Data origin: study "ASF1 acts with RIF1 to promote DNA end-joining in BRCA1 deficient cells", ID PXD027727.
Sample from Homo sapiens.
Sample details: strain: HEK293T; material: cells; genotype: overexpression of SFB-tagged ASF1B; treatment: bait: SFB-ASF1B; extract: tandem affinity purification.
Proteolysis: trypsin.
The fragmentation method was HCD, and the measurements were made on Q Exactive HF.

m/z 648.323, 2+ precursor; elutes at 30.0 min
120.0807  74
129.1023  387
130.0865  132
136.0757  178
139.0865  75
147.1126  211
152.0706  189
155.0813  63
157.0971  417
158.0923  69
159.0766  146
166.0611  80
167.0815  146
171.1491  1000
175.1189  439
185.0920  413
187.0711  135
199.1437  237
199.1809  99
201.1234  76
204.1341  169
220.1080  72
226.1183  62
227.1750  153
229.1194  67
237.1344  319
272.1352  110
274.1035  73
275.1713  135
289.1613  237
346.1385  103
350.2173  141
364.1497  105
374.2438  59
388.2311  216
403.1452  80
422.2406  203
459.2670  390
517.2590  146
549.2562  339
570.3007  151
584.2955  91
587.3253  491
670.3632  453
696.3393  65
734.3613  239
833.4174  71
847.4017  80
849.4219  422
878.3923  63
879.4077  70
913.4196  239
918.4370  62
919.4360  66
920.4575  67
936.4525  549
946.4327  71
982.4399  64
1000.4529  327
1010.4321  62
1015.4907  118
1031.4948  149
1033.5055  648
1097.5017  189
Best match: VVPSYM(+31.99)QAVNR
Match confidence: 90%
Other candidates: none close
Formula: C55H90N16O18S; Monoisotopic mass: 1294.6340 Da; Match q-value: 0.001; Source protein: Importin-4 (IPO4, Q8TEX9); Location: 751-761
Peaks accounted for: [(136.0757, "Y immonium"), (158.0923, "y1-NH3"), (171.1491, "a2"), (175.1189, "y1"), (199.1437, "b2"), (272.1352, "y2-NH3"), (289.1613, "y2"), (388.2311, "y3"), (459.2670, "y4"), (549.2562, "y9++"), (570.3007, "y5-NH3"), (587.3253, "y5"), (913.4196, "y7"), (982.4399, "y8-H2O"), (1000.4529, "y8"), (1097.5017, "y9")]